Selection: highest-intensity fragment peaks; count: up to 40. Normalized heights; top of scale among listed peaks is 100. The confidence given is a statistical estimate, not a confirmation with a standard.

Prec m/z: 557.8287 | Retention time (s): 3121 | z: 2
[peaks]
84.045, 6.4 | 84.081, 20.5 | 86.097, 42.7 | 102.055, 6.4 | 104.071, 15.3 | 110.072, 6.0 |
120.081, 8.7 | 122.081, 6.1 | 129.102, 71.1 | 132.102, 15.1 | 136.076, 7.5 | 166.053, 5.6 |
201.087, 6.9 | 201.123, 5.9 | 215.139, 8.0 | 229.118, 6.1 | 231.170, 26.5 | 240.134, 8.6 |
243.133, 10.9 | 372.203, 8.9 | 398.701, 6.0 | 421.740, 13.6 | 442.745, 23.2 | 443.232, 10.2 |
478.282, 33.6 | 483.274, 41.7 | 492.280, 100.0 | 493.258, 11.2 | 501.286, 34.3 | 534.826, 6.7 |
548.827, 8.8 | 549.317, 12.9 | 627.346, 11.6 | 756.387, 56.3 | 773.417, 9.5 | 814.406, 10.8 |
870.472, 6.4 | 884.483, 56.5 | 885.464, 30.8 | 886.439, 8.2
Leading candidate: VERELEKVL
Certainty: 99%
Molecular formula: C49H87N13O16
Calculated mass: 1113.6394 Da
Precursor mass error: +3.1 ppm
Matched intensity: 59%
Protein: E3 ubiquitin-protein transferase RMND5A (RMND5A, Q9H871)
Species: Homo sapiens
Precursor neutral mass: 1113.643 Da
Ions assigned:
mz,ion
84.045,Imm-E-H2O
84.081,Imm-K-NH3
86.097,Imm-L/I
102.055,Imm-E
132.102,y1
201.123,a2
215.139,int(EL-CO)
229.118,b2
231.170,y2
243.133,int(EL)
442.745,b7 2+
483.274,b8-H2O 2+
492.280,b8 2+
548.827,parent-H2O 2+
549.317,parent-NH3 2+
627.346,b5
756.387,b6
884.483,b7

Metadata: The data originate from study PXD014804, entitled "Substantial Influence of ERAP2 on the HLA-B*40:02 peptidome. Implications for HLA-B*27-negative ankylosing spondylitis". Organism(s): Homo sapiens. Sample conditions: strain: HMy2.C1R transfected with HLA-B*40:02; material: B lymphoblastoid cells; extract: HLA class I-bound peptides (W6/32 immunoaffinity, acid elution). No protease step here; the peptides were measured undigested. Note that the data were acquired on Q Exactive with HCD fragmentation.